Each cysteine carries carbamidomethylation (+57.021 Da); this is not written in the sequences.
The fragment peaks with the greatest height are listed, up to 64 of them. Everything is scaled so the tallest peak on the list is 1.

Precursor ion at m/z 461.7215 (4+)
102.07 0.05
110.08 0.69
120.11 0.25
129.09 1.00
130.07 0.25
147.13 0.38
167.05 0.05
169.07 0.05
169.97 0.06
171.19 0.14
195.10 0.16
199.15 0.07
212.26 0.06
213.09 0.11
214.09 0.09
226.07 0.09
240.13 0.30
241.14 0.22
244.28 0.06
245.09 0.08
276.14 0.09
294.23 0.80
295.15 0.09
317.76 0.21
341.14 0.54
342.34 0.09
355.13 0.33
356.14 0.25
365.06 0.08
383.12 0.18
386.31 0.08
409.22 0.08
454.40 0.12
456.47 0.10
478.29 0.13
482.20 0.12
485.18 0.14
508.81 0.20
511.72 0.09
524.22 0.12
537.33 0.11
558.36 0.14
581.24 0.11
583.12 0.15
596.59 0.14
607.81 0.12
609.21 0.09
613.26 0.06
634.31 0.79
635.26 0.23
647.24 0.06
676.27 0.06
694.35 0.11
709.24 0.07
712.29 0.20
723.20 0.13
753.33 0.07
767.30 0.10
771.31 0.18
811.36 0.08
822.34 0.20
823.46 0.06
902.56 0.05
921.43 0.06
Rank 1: QEDEKVVNMHPQDFK
Confidence in the match: secure
Alternatives: none in contention
Modified residues: none
Formula: C79H122N22O27S
Mass error: -0.1 ppm
Explained intensity: 58%
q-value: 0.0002
Precursor neutral mass: 1842.857 Da
Stretches of unproven order: Q1-K5, P11-Q12
Peak labels: Imm-H = 110.08; Imm-F = 120.11; y1-H2O = 129.09; y1 = 147.13; b2-H2O = 240.13; y2-H2O = 276.14; y2 = 294.23; y5^2 = 317.76; b3-H2O = 355.13; y6^2 = 386.31; y3 = 409.22; b4-NH3 = 485.18; y8^2 = 508.81; y4 or b9^2 = 537.33; y9^2 = 558.36; y10^2 = 607.81; b5-NH3 = 613.26; y5 = 634.31; y5 isotope = 635.26; b12-H2O^2 = 709.24; b6-NH3 = 712.29; y6-H2O = 753.33; y6 = 771.31; b7-NH3 = 811.36; y7 = 902.56

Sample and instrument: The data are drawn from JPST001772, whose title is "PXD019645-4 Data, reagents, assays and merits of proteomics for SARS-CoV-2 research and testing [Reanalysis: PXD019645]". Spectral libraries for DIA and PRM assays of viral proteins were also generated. The protein sample was treated with trypsin for digestion. Instrument | Orbitrap Fusion Lumos. Fragment masses are of low resolution, good to about 0.5 m/z.